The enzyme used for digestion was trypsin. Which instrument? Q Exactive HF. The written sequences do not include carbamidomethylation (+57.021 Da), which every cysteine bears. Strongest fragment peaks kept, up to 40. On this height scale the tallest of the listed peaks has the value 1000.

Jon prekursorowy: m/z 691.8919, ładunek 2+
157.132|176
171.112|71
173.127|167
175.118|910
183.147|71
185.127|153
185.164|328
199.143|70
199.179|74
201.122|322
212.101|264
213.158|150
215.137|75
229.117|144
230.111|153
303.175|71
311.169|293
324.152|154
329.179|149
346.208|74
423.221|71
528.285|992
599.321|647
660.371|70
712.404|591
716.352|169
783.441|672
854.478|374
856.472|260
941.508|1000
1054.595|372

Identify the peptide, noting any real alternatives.
1. AASVLSAALAPAGQR: confident

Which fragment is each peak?
AL-CO internal = 157.132 | LS-CO internal = 173.127 | y1 = 175.118 | AL internal = 185.127 | VL-CO internal = 185.164 | LS internal = 201.122 | b3-H2O = 212.101 | VL internal = 213.158 | b3 = 230.111 | y2 = 303.175 | b4-H2O = 311.169 | b4 = 329.179 | y5 = 528.285 | y6 = 599.321 | y7 = 712.404 | y8 = 783.441 | y9 = 854.478 | y10 = 941.508 | y11 = 1054.595

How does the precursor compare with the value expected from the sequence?
The theoretical m/z is 691.8912, which gives an error of +1.1 ppm.

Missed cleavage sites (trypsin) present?
No site was missed.

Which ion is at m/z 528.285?
Ion: y5. m/z: 528.285. Corresponds to the last 5 residues (PAGQR), charge 1+.

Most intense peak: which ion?
m/z 941.508 corresponds to y10, i.e. the last 10 residues (SAALAPAGQR), charge 1+.